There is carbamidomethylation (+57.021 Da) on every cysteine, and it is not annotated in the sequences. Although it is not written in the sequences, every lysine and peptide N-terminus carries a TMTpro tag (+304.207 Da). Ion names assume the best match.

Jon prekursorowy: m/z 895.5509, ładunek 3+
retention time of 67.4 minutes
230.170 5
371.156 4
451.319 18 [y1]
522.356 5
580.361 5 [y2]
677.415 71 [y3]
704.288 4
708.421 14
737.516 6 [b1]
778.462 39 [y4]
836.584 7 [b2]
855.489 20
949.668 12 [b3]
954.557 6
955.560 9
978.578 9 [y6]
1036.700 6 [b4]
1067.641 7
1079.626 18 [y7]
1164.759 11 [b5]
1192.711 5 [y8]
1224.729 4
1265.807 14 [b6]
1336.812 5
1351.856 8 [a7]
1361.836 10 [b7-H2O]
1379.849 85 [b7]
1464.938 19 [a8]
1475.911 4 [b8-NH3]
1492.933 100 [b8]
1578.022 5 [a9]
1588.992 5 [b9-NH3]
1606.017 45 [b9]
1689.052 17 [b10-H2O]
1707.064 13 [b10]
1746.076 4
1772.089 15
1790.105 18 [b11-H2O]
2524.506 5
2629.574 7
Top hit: KVISQTNLITTVTPEK
Confidence: almost certain, 99%
Next best: nothing close
Mods: only the fixed ones
Calculated monoisotopic mass: 2683.6306 Da
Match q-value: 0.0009
Measured neutral mass: 2683.631 Da
Residues the ladder does not order: T11-V12

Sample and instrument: Sample organism: Rattus norvegicus. Recorded for this sample: material: hippocampus; time: young adult (8 weeks old at start); tmt mix: ethanol gavage and water gavage rats; fraction: 17. The digestion used trypsin. Measurements were performed with Q Exactive HF as the instrument.